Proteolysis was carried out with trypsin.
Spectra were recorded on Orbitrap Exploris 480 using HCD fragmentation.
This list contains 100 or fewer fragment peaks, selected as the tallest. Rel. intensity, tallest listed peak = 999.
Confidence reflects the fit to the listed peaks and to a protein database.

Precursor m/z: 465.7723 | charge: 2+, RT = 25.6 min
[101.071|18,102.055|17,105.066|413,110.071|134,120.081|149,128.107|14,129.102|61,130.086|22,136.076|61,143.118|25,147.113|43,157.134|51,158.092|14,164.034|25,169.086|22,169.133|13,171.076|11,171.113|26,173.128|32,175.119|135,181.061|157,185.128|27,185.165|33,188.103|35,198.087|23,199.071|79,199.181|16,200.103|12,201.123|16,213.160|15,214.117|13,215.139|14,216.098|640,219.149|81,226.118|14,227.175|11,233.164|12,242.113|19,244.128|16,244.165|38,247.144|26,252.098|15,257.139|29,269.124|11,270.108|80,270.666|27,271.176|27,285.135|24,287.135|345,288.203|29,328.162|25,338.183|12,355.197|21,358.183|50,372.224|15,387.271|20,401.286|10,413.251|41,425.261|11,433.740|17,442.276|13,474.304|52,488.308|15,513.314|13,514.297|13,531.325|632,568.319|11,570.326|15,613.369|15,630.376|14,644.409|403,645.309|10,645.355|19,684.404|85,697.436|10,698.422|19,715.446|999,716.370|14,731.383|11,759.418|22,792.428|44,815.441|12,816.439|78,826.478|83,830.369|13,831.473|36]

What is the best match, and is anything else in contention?
SQAIGSVLR (prob. 99%)

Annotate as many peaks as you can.
101.07 [immonium Q] | 143.12 [int IG-CO] | 157.13 [int AI-CO] | 158.09 [y1-NH3] | 171.11 [int IG] | 175.12 [y1] | 185.13 [int AI] | 185.17 [int VL-CO] | 188.10 [a2] | 198.09 [b2-H2O] | 199.07 [b2-NH3] | 200.10 [int QA] | 213.16 [int VL] | 216.10 [b2] | 226.12 [int GSV-H2O] | 244.13 [int GSV] | 269.12 [b3-H2O] | 270.11 [b3-NH3] | 271.18 [y2-NH3] | 287.14 [b3] | 288.20 [y2] | 387.27 [y3] | 413.25 [y8-H2O++] | 474.30 [y4] | 513.31 [y5-H2O] | 514.30 [y5-NH3] | 531.33 [y5] | 644.41 [y6] | 697.44 [y7-H2O] | 698.42 [y7-NH3] | 715.45 [y7] | 826.48 [y8-NH3]

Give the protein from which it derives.
Mechanosensitive ion channel family protein (C0Q92_22330, A0A8G1ZMQ6, Streptomyces albidoflavus), residues 95 to 103 (other genes whose proteins hold it: 1).

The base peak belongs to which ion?
m/z 715.446 is due to y7, that is, the last 7 residues (AIGSVLR), charge 1+.